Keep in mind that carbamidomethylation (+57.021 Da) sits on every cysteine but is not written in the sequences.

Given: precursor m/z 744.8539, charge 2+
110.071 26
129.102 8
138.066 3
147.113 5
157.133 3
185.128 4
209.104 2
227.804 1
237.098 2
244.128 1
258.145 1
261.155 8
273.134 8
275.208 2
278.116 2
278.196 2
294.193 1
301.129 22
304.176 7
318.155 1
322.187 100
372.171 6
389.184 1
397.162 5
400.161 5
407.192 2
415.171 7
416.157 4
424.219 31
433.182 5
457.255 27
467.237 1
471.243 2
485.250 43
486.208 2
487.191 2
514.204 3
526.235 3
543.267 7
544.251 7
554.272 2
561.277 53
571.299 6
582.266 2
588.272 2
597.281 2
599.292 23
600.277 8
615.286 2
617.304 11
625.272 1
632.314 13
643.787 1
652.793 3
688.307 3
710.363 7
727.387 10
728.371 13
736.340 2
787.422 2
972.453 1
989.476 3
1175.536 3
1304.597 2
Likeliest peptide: LAEGESDNRNQQK
Certainty: 90%
Elemental formula: C58H97N21O25
Calculated monoisotopic mass: 1487.6964 Da
Precursor error: -2.1 ppm
Cleavages seen: 7 of 12
Protein's organism: Mus musculus
Observed mass: 1487.693 Da
Residues the ladder does not order: G4-E5, S6-D7, N8-R9, N10-Q12
Identified fragments: 129.102 y(1)-H2O, 147.113 y(1), 157.133 a(2), 185.128 b(2), 258.145 y(2)-NH3, 588.272 y(10)(2+), 643.787 y(11)-H2O(2+), 652.793 y(11)(2+), 688.307 y(12)(2+), 736.340 p-NH3(2+), 787.422 y(6), 972.453 b(9), 989.476 y(8), 1175.536 y(10), 1304.597 y(11)

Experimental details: The sample originates from Mus musculus. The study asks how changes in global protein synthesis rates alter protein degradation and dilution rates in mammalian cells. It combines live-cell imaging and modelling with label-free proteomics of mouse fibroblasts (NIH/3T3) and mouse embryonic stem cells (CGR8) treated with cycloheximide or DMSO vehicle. Digest: trypsin. Instrument and fragmentation method: Orbitrap Exploris 480, HCD.